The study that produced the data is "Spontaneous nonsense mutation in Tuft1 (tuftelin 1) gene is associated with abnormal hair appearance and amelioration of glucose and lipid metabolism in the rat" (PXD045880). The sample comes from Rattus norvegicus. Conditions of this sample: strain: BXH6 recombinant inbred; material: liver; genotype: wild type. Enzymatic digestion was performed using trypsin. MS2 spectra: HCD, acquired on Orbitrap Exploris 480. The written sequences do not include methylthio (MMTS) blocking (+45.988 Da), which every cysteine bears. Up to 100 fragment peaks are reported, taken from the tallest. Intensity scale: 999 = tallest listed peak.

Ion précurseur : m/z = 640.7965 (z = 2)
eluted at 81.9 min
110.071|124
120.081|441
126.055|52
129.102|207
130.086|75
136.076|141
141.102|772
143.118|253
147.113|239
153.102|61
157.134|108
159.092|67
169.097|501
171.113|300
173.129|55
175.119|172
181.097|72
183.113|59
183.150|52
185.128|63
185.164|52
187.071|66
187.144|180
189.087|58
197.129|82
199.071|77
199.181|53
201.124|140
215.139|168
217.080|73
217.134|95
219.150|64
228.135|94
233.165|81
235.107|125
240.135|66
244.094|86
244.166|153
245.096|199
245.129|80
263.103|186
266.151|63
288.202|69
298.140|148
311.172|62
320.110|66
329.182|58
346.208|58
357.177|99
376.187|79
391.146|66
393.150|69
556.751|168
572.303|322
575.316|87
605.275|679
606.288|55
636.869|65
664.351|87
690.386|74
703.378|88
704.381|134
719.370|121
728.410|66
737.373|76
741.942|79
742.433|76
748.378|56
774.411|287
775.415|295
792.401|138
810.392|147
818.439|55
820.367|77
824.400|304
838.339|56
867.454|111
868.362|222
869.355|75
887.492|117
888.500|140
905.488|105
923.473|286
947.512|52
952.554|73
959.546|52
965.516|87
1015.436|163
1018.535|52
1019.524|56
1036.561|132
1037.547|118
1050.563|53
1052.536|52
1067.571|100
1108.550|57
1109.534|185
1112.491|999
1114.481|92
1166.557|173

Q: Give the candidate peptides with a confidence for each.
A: APPFCFPEAQK
Assignment confidence: 99%

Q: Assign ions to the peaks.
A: y1 at 147.113, y3 at 346.208, y5 at 572.303, y6 at 719.370, y7 at 868.362, y8 at 1015.436, y9 at 1112.491, y9²⁺ at 556.751, y10²⁺ at 605.275, b2 at 169.097, b3 at 266.151, y1-H2O at 129.102, y1-NH3 at 130.086, y3-NH3 at 329.182, a2 at 141.102, internal-PEA at 298.140, Imm-F at 120.081
Probably mixed in: GLCAIAQAESLR [z=2] - b2 at 171.113, y1 at 175.119, y2 at 288.202, b3 at 320.110, b4 at 391.146, y5 at 575.316, y6 at 703.378, y7 at 774.411, y8 at 887.492